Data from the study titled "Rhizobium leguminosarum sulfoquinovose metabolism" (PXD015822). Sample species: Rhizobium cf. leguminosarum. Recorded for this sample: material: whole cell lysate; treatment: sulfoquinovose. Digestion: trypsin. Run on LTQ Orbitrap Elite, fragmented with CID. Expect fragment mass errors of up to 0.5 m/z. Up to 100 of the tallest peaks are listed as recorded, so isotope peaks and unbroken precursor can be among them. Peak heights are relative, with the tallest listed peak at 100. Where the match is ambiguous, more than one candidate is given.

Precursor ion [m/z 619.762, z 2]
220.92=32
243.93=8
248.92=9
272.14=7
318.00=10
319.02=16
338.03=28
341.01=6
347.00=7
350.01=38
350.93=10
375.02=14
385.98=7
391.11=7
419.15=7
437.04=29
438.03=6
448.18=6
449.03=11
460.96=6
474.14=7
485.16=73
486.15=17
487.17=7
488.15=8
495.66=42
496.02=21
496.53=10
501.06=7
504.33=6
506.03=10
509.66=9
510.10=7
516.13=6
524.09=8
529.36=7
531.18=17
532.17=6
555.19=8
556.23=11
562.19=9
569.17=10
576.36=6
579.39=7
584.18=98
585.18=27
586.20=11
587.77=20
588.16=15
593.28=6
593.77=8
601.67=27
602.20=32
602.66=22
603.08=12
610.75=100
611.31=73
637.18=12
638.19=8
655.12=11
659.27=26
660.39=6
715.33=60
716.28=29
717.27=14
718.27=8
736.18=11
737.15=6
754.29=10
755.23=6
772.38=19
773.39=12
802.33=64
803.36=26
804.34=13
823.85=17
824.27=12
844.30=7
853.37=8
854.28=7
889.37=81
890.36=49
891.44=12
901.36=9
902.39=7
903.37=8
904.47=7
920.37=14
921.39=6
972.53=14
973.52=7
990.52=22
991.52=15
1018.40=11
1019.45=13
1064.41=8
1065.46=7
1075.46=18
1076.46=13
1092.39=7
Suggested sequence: YGESSMVM[Oxidation]YR, almost certain, 99%
PTMs: oxidation on M8
Chemical formula: C52H79N13O18S2
Monoisotopic mass: 1237.5107 Da
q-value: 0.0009
Measured neutral mass: 1237.509 Da
Fragment assignments:
precursor-18^2+	610.75
y4	584.18
y7	889.37
y3	485.16
y6	802.33
y5	715.33
y7 iso1	890.36
b3	350.01
b2	220.92
y5 iso1	716.28
b4	437.04
y2	338.03
y4 iso1	585.18
y6 iso1	803.36
y9	1075.46
y3 iso1	486.15
y9 iso1	1076.46
b6-18	637.18
b6	655.12
b7-18	736.18
y8	1018.40
b5-18	506.03
b3 iso1	350.93
b7	754.29
y8^2+	509.66
b8	901.36
b5	524.09
b9	1064.41
b4-18	419.15
b4 iso1	438.03
b7-18 iso1	737.15